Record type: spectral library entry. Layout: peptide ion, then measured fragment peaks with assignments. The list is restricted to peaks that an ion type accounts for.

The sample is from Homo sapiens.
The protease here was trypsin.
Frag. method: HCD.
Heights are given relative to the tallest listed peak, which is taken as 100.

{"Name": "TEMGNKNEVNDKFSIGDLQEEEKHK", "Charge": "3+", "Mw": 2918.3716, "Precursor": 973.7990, "peakList": {"129.103": [23, "y_1-H2O+"], "203.103": [22, "a_2+"], "231.099": [41, "b_2+"], "266.162": [15, "y_2-H2O+"], "284.173": [37, "y_2+"], "362.138": [7, "b_3+"], "412.268": [14, "y_3+"], "541.309": [8, "y_4+"], "670.356": [11, "y_5+"], "745.344": [9, "b_13-H2O++"], "754.347": [20, "b_13++"], "775.343": [10, "b_7+"], "780.387": [9, "y_13++"], "780.887": [11, "y_13++ isotope"], "797.864": [13, "b_14++"], "799.396": [14, "y_6+"], "844.443": [13, "y_14++"], "845.408": [10, "b_15-H2O++"], "854.412": [17, "b_15++"], "897.104": [32, "y_23+++"], "904.387": [10, "b_8+"], "927.456": [12, "y_7+"], "931.437": [25, "b_17-H2O++"], "940.433": [25, "b_17++"], "958.972": [9, "y_16++"], "959.472": [17, "y_16++ isotope"], "967.809": [43, "precursor-H2O+++"], "968.132": [100, "precursor-NH3+++"], "1003.450": [14, "b_9+"], "1040.539": [23, "y_8+"], "1117.501": [8, "b_10+"], "1130.051": [23, "y_19++"], "1155.562": [9, "y_9+"], "1194.578": [14, "y_10-H2O+"], "1212.588": [58, "y_10+"], "1232.527": [16, "b_11+"], "1254.584": [8, "b_22++"], "1318.613": [20, "b_23++"], "1325.658": [16, "y_11+"], "1345.174": [12, "y_23++"], "1412.710": [30, "y_12+"], "1559.768": [14, "y_13+"]}}
Estimated probability: 0.99

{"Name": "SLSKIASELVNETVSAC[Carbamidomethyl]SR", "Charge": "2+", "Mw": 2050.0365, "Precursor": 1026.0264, "peakList": {"173.128": [8, "a_2+"], "175.118": [8, "y_1+"], "198.124": [11, "int(SK-H2O)"], "201.123": [14, "b_2+"], "216.134": [99, "int(SK)"], "416.249": [16, "b_4+"], "511.322": [44, "b_5-H2O+"], "529.332": [51, "b_5+"], "580.249": [13, "y_5+"], "600.369": [19, "b_6+"], "780.361": [18, "y_7+"], "816.438": [10, "b_8+"], "925.954": [9, "y_17++"], "1023.450": [59, "y_9+"], "1122.505": [45, "y_10+"], "1235.590": [40, "y_11+"], "1451.688": [79, "y_13+"], "1522.707": [100, "y_14+"], "1635.776": [31, "y_15+"]}}
Estimated probability: 0.99